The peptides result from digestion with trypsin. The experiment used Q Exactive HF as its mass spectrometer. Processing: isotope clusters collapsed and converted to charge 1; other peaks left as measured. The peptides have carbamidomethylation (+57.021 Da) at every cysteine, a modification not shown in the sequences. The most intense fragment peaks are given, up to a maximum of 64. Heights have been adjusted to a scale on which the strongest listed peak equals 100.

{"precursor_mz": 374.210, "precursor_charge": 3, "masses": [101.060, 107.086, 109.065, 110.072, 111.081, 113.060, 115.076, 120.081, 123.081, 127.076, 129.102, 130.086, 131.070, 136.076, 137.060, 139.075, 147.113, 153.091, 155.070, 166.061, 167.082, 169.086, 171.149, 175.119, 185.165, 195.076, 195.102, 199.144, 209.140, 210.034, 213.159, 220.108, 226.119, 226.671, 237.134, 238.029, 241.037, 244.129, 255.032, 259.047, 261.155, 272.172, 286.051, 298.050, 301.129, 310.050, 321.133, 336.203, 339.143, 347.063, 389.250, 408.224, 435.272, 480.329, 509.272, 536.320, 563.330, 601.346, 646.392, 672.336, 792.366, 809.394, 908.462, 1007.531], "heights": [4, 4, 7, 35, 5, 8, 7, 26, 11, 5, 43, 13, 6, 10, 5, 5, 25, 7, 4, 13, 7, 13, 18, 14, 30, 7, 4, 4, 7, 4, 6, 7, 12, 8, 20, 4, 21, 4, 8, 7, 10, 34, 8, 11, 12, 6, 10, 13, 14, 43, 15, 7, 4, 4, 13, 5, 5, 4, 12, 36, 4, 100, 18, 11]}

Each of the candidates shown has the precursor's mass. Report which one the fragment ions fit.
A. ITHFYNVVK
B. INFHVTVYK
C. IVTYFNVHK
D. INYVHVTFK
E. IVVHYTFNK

Option E. Compare the matched b and y ions: 2 for A, 2 for B, 4 for C, 2 for D and 9 for E.

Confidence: confident
Peak annotations:
147.113 y(1) +K
261.155 y(2) +N
408.224 y(3) +F
509.272 y(4) +T
672.336 y(5) +Y
809.394 y(6) +H
908.462 y(7) +V
1007.531 y(8) +V
213.159 b(2) +IV
129.102 y(1)-H2O
130.086 y(1)-NH3
244.129 y(2)-NH3
792.366 y(6)-NH3
185.165 a(2)
171.149 internal-VV-CO
199.144 internal-VV
209.140 internal-VH-CO
237.134 internal-VH
301.129 internal-HY
336.203 internal-VVH
110.072 immonium H
120.081 immonium F
136.076 immonium Y